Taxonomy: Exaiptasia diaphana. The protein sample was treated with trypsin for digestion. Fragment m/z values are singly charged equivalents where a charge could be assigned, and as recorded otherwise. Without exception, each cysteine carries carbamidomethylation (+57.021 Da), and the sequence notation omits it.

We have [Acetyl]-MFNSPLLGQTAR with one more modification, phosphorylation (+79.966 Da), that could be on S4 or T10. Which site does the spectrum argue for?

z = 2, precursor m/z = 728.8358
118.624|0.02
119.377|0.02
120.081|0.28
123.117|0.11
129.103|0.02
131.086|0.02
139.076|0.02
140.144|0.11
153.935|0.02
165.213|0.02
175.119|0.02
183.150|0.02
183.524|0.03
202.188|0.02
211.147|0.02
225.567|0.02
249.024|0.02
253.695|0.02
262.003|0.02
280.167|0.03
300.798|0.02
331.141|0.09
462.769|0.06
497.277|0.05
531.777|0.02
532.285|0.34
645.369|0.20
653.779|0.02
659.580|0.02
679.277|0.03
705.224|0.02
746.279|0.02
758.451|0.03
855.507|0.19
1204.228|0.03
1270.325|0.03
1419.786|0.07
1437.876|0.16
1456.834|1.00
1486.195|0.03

The site is S4, that is, [Acetyl]-MFNS[Phospho]PLLGQTAR. A modification at S4 accounts for y5 at 532.285, y6 at 645.369 and y8 at 855.507, whereas one at T10 does not.

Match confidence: confident, 99%
Matched peaks: 175.119 = y1 +R, 532.285 = y5, 645.369 = y6 +L, 758.451 = y7 +L, 855.507 = y8 +P, 462.769 = y9-H3PO4^2, 120.081 = imm(F)